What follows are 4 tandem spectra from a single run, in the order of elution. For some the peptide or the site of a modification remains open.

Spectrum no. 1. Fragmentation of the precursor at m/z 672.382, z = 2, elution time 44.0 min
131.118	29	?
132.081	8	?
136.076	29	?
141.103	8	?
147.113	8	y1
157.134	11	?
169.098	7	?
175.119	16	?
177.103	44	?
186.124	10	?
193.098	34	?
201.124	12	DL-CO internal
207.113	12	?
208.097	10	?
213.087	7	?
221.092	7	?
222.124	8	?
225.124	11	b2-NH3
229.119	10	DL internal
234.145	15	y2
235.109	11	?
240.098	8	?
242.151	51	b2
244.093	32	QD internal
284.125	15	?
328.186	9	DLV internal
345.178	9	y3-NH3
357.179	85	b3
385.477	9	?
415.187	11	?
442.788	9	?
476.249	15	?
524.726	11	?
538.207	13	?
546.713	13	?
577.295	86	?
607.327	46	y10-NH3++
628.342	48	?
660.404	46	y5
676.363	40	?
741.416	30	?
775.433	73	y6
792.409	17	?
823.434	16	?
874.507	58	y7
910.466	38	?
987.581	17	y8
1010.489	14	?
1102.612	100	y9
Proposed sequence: LQDLVDK[+57.0215]LQSK
ID confidence: 0.70

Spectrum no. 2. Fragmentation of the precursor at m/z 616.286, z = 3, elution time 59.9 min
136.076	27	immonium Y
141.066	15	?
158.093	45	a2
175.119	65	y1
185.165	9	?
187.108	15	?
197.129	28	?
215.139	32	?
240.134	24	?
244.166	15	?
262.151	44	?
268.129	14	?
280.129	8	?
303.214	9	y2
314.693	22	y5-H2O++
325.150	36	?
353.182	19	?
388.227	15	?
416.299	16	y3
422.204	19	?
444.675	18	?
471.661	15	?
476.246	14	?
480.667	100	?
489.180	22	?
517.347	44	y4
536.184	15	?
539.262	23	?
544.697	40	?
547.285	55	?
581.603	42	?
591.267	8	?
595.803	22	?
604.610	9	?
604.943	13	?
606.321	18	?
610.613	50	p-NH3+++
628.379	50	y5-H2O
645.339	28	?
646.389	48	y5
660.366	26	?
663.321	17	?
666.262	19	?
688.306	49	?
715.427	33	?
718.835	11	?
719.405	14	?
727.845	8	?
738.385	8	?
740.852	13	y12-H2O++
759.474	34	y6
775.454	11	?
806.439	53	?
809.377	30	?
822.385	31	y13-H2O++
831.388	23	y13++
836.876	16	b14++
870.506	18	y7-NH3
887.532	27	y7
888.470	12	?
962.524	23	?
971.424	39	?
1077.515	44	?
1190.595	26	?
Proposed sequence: NAYEESLDQLETLKR + a calcium ion in place of two protons (+37.947 Da) (site open)
ID confidence: 0.90

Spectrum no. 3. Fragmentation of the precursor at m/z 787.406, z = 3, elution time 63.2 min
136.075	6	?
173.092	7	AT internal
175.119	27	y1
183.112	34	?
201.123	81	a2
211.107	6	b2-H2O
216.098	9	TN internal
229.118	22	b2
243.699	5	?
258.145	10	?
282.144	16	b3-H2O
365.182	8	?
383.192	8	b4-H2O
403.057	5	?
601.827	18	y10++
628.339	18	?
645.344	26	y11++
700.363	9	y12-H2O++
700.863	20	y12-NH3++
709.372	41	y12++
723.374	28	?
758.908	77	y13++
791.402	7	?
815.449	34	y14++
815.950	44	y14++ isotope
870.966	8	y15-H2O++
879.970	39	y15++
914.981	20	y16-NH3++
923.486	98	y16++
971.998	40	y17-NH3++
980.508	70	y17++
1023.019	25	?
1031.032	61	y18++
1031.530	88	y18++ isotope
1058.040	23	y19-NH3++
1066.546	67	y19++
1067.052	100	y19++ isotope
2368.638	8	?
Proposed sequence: EVATNSELVQSGK[+27.9949]SEISELRR
ID confidence: 0.75

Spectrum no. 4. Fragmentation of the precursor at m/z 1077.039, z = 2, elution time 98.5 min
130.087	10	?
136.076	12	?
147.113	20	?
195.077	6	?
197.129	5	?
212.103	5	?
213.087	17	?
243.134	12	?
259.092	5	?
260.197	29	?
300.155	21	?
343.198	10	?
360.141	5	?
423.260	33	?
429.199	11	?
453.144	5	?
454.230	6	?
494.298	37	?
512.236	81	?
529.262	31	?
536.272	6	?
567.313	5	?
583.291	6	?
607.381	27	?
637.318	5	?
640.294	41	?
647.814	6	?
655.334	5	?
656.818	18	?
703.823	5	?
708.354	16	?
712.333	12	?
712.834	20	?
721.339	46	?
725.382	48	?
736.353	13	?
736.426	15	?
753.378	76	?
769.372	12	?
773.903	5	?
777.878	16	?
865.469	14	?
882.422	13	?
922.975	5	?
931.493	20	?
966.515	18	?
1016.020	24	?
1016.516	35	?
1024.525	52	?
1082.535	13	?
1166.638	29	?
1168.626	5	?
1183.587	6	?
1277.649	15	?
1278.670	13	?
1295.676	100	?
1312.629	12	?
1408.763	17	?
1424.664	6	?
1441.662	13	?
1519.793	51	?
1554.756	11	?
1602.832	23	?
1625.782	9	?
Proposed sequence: no confident match

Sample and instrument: This sample is of Mus musculus origin. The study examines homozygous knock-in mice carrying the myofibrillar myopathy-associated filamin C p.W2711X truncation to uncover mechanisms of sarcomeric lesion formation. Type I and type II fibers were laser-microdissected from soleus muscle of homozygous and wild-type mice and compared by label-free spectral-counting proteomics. Conditions of this sample: material: soleus muscle fiber sarcoplasm, laser-microdissected; extract: tryptic digest. The sample was digested using trypsin. Which instrument? Q Exactive.